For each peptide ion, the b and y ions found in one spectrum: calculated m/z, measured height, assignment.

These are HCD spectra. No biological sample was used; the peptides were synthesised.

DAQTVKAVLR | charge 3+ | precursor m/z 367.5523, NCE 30
175.119   52 = y(1)
187.071   18 = b(2)
194.139   1 = y(3)(2+)
288.203   34 = y(2)
293.705   19 = y(5)(2+)
315.130   1 = b(3)
343.240   8 = y(6)(2+)
387.271   33 = y(3)
393.763   15 = y(7)(2+)
457.793   6 = y(8)(2+)
458.309   100 = y(4)
586.404   61 = y(5)
685.472   24 = y(6)
786.520   14 = y(7)

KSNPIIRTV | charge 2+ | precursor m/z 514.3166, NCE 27
118.086   1 = y(1)
216.134   12 = b(2)
219.134   1 = y(2)
330.177   15 = b(3)
349.732   11 = y(6)(2+)
375.235   8 = y(3)
405.253   4 = b(7)(2+)
406.753   6 = y(7)(2+)
488.319   9 = y(4)
540.314   2 = b(5)
601.403   6 = y(5)
653.398   4 = b(6)
698.456   93 = y(6)
812.499   45 = y(7)
899.531   100 = y(8)

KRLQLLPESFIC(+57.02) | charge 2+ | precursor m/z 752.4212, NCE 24
179.048   38 = y(1)
285.203   1 = b(2)
292.133   23 = y(2)
439.201   3 = y(3)
489.808   1 = b(8)(2+)
526.233   3 = y(4)
526.346   3 = b(4)
533.324   4 = b(9)(2+)
606.859   49 = b(10)(2+)
639.430   6 = b(5)
663.401   100 = b(11)(2+)
688.374   1 = y(11)(2+)
849.567   1 = b(7)
865.412   4 = y(7)
978.609   6 = b(8)
1065.641   4 = b(9)
1212.710   14 = b(10)
1325.794   12 = b(11)
1375.740   1 = y(11)

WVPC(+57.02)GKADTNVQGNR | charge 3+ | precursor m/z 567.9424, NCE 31
175.119   5 = y(1)
237.625   1 = y(4)(2+)
286.155   13 = b(2)
287.159   2 = y(5)(2+)
346.183   10 = y(3)
474.242   16 = y(4)
573.310   6 = y(5)
580.294   6 = y(11)(2+)
660.310   21 = y(12)(2+)
687.353   5 = y(6)
708.836   100 = y(13)(2+)
758.370   1 = y(14)(2+)
788.401   9 = y(7)
903.428   6 = y(8)
974.465   11 = y(9)
1159.581   10 = y(11)

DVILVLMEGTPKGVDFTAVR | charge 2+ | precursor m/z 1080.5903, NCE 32
175.119   8 = y(1)
215.103   26 = b(2)
328.187   100 = b(3)
441.271   89 = b(4)
540.339   66 = b(5)
545.306   7 = y(10)(2+)
593.341   32 = y(5)
653.423   28 = b(6)
688.862   5 = y(13)(2+)
708.367   9 = y(6)
754.382   8 = y(14)(2+)
810.924   13 = y(15)(2+)
860.459   4 = y(16)(2+)
864.457   16 = y(8)
917.001   10 = y(17)(2+)
1071.575   8 = b(10)
1089.605   60 = y(10)
1190.653   12 = y(11)
1247.674   47 = y(12)
1376.717   35 = y(13)
1507.757   35 = y(14)
1620.841   32 = y(15)
1719.910   12 = y(16)

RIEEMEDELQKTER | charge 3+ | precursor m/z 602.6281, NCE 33
175.119   57 = y(1)
267.156   11 = y(4)(2+)
270.192   4 = b(2)
304.162   16 = y(2)
331.185   9 = y(5)(2+)
387.727   27 = y(6)(2+)
394.684   4 = b(6)(2+)
399.235   14 = b(3)
405.209   68 = y(3)
452.248   33 = y(7)(2+)
509.762   16 = y(8)(2+)
516.719   5 = b(8)(2+)
528.278   46 = b(4)
533.304   100 = y(4)
573.261   1 = b(9)(2+)
574.283   6 = y(9)(2+)
639.803   3 = y(10)(2+)
659.318   41 = b(5)
661.363   84 = y(5)
704.325   2 = y(11)(2+)
751.861   4 = b(12)(2+)
768.846   2 = y(12)(2+)
774.447   29 = y(6)
788.361   36 = b(6)
816.383   9 = b(13)(2+)
825.388   4 = y(13)(2+)
903.388   89 = b(7)
1018.516   12 = y(8)
1032.430   86 = b(8)
1145.514   23 = b(9)
1147.559   4 = y(9)
1273.573   12 = b(10)

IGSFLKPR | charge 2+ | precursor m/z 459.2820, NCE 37
171.113   26 = b(2)
175.119   22 = y(1)
257.179   5 = y(4)(2+)
258.145   12 = b(3)
272.172   45 = y(2)
330.713   18 = y(5)(2+)
374.229   16 = y(6)(2+)
400.267   52 = y(3)
402.740   28 = y(7)(2+)
405.213   5 = b(4)
513.351   75 = y(4)
660.419   30 = y(5)
747.451   33 = y(6)
804.473   100 = y(7)

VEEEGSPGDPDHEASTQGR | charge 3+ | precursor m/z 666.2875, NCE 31
175.119   2 = y(1)
229.118   41 = b(2)
232.140   2 = y(2)
358.161   11 = b(3)
443.212   6 = y(8)(2+)
461.247   2 = y(4)
487.203   3 = b(4)
544.225   1 = b(5)
548.279   4 = y(5)
549.252   32 = y(10)(2+)
606.766   4 = y(11)(2+)
619.316   7 = y(6)
631.257   1 = b(6)
635.276   6 = y(12)(2+)
683.803   100 = y(13)(2+)
727.319   13 = y(14)(2+)
728.310   3 = b(7)
748.358   6 = y(7)
755.829   35 = y(15)(2+)
820.351   19 = y(16)(2+)
884.872   27 = y(17)(2+)
949.393   7 = y(18)(2+)
1097.497   15 = y(10)
1269.545   1 = y(12)
1366.598   3 = y(13)

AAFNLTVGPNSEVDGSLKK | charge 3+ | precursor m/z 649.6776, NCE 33
143.081   17 = b(2)
147.113   22 = y(1)
275.208   8 = y(2)
290.150   9 = b(3)
388.292   4 = y(3)
404.193   11 = b(4)
517.277   11 = b(5)
532.345   27 = y(5)
587.309   48 = y(11)(2+)
615.820   100 = y(12)(2+)
618.325   11 = b(6)
647.372   28 = y(6)
665.354   46 = y(13)(2+)
715.878   30 = y(14)(2+)
746.441   30 = y(7)
772.420   25 = y(15)(2+)
829.441   13 = y(16)(2+)
875.483   18 = y(8)
902.976   5 = y(17)(2+)
962.515   21 = y(9)
1076.558   14 = y(10)
1173.611   18 = y(11)
1230.632   47 = y(12)
1329.701   15 = y(13)
1430.749   5 = y(14)

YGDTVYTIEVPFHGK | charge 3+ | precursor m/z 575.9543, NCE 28
147.113   4 = y(1)
204.134   7 = y(2)
221.092   14 = b(2)
293.161   23 = y(5)(2+)
336.119   12 = b(3)
341.193   16 = y(3)
342.695   5 = y(6)(2+)
407.216   2 = y(7)(2+)
437.167   8 = b(4)
463.758   6 = y(8)(2+)
488.262   5 = y(4)
514.282   4 = y(9)(2+)
536.235   14 = b(5)
585.314   100 = y(5)
595.814   9 = y(10)(2+)
645.348   3 = y(11)(2+)
684.383   26 = y(6)
695.872   2 = y(12)(2+)
699.298   6 = b(6)
753.385   3 = y(13)(2+)
781.896   9 = y(14)(2+)
800.346   7 = b(7)
813.425   36 = y(7)
913.430   2 = b(8)
926.509   13 = y(8)
1027.557   10 = y(9)
1042.473   4 = b(9)
1190.620   6 = y(10)